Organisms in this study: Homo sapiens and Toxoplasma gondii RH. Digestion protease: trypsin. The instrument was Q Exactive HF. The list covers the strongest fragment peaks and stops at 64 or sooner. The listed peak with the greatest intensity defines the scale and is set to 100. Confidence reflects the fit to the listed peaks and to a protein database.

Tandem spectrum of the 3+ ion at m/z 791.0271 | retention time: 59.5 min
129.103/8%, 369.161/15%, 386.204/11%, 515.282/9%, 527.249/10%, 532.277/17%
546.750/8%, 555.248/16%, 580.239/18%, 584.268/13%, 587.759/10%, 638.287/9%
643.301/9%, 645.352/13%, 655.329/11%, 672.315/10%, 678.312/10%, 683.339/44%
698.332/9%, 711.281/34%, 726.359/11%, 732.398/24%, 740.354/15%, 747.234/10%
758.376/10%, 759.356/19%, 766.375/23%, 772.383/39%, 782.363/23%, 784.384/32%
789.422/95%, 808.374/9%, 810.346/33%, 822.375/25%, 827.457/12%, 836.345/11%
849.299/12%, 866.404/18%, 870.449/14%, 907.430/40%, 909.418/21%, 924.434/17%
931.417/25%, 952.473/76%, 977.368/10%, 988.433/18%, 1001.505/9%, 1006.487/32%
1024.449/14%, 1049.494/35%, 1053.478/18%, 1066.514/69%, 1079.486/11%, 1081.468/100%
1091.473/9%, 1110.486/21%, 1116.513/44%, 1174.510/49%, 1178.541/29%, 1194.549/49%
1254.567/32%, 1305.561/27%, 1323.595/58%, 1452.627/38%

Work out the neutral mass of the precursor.
It is 2370.059 Da, since (m/z − 1.00728) × 3 gives that value.

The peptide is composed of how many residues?
It has 22 residues.

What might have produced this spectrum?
{"KPGDDAVTM(+15.99)GEGMNYGSLEQQK": "firm, 99%"}

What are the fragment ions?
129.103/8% y(1)-H2O, 369.161/15% unknown, 386.204/11% y(3)-NH3, 515.282/9% unknown, 527.249/10% unknown, 532.277/17% y(4)
546.750/8% unknown, 555.248/16% unknown, 580.239/18% unknown, 584.268/13% b(6), 587.759/10% b(12)^2, 638.287/9% unknown
643.301/9% unknown, 645.352/13% y(5), 655.329/11% unknown, 672.315/10% unknown, 678.312/10% unknown, 683.339/44% b(7)
698.332/9% unknown, 711.281/34% unknown, 726.359/11% unknown, 732.398/24% y(6), 740.354/15% unknown, 747.234/10% unknown
758.376/10% unknown, 759.356/19% unknown, 766.375/23% b(8)-H2O, 772.383/39% y(7)-NH3, 782.363/23% unknown, 784.384/32% b(8)
789.422/95% y(7), 808.374/9% unknown, 810.346/33% unknown, 822.375/25% unknown, 827.457/12% unknown, 836.345/11% y(15)-NH3^2
849.299/12% unknown, 866.404/18% unknown, 870.449/14% unknown, 907.430/40% unknown, 909.418/21% unknown, 924.434/17% unknown
931.417/25% b(9), 952.473/76% y(8), 977.368/10% unknown, 988.433/18% b(10), 1001.505/9% unknown, 1006.487/32% unknown
1024.449/14% unknown, 1049.494/35% y(9)-NH3, 1053.478/18% unknown, 1066.514/69% y(9), 1079.486/11% unknown, 1081.468/100% unknown
1091.473/9% unknown, 1110.486/21% unknown, 1116.513/44% unknown, 1174.510/49% b(12), 1178.541/29% unknown, 1194.549/49% unknown
1254.567/32% y(11), 1305.561/27% b(13), 1323.595/58% unknown, 1452.627/38% unknown

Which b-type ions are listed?
b6, b7, b8, b9, b10, b12 and b13.